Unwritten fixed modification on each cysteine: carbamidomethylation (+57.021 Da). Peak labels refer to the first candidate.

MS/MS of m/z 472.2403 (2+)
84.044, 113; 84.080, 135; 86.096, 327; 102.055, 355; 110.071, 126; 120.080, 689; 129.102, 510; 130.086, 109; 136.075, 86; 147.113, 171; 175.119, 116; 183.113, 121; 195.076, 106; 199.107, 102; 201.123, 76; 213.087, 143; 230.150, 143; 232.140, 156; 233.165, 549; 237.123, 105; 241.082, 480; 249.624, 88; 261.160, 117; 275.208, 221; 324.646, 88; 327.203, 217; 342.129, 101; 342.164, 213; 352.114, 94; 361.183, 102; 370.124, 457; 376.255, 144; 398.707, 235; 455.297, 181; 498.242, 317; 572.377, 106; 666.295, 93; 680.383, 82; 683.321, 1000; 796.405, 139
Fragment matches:
| m/z | ion |
|---|---|
| 84.04 | imm E-H2O |
| 86.10 | imm L/I |
| 102.06 | imm E |
| 110.07 | imm H |
| 120.08 | imm F |
| 175.12 | y1 |
| 232.14 | y2 |
| 233.17 | a2 |
| 249.62 | y4(2+) |
| 261.16 | b2 |
| 342.16 | y6(2+) |
| 361.18 | y3 |
| 398.71 | y7(2+) |
| 498.24 | y4 |
| 666.30 | y6-NH3 |
| 683.32 | y6 |
| 796.41 | y7 |
Peptide matches:
1) FLGQHEGR: very strong, 99%
Modified residues: none; Elemental formula: C41H62N14O12; Theoretical neutral mass: 942.4672 Da; Backbone bonds with an ion: 6 of 7; Order not fixed by the main ion series: G3-Q4

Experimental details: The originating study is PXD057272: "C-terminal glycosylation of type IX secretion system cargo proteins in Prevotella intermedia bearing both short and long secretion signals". The sample was taken from Prevotella intermedia ATCC 25611 = DSM 20706. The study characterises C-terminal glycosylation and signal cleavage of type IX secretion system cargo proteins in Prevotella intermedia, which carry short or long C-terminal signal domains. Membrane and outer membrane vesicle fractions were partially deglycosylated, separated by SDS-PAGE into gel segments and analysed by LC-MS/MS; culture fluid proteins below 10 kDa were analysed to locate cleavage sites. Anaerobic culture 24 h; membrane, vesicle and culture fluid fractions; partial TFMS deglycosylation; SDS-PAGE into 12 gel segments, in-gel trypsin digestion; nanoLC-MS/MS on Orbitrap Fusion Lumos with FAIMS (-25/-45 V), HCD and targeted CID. For digestion, trypsin was used. The instrument used was Orbitrap Fusion Lumos.